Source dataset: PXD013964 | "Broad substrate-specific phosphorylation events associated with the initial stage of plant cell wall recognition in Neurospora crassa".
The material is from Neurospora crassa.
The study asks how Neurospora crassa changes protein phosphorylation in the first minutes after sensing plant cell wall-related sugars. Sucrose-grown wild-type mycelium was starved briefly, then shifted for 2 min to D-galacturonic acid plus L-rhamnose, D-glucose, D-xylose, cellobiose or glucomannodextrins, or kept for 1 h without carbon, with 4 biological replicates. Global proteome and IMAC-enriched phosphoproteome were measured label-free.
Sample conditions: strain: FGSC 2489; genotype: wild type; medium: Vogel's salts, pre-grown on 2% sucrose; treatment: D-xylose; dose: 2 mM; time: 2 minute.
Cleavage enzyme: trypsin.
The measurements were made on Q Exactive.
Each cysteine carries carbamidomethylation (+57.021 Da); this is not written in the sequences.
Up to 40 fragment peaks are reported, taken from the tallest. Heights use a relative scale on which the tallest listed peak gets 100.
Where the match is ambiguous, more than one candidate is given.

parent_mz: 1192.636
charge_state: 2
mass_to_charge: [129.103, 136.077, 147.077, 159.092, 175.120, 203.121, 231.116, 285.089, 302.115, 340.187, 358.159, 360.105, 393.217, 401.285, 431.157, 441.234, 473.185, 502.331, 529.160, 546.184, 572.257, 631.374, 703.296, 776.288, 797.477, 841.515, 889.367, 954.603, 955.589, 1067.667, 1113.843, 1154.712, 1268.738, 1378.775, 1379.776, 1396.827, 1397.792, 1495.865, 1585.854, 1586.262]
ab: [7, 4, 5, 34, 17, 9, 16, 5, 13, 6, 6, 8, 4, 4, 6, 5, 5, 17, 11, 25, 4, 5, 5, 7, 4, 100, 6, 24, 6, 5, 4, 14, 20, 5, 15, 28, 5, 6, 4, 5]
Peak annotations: 175.120 -> y(1); 401.285 -> y(3); 502.331 -> y(4); 631.374 -> y(5); 841.515 -> y(7); 954.603 -> y(8); 1067.667 -> y(9); 1154.712 -> y(10); 1268.738 -> y(11); 1396.827 -> y(12); 1495.865 -> y(13); 231.116 -> b(2); 776.288 -> b(6); 889.367 -> b(7); 1378.775 -> y(12)-H2O; 1379.776 -> y(12)-NH3; 203.121 -> a(2); 340.187 -> internal PLE; 358.159 -> internal EDL; 360.105 -> internal DED; 431.157 -> internal WDE; 441.234 -> internal PLET; 473.185 -> internal DEDL; 546.184 -> internal WDED; 159.092 -> imm W
Rank 1: MVWDEDLVQNSLLPLETLIR (0.99)
Mods: none
Formula: C107H174N26O33S
Bonds covered: 13 of 19
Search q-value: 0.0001
Protein: Phosphatidylserine decarboxylase proenzyme 2 (PSD2, Q1K8E2)
Protein positions: 981-1000
Taxon: Neurospora crassa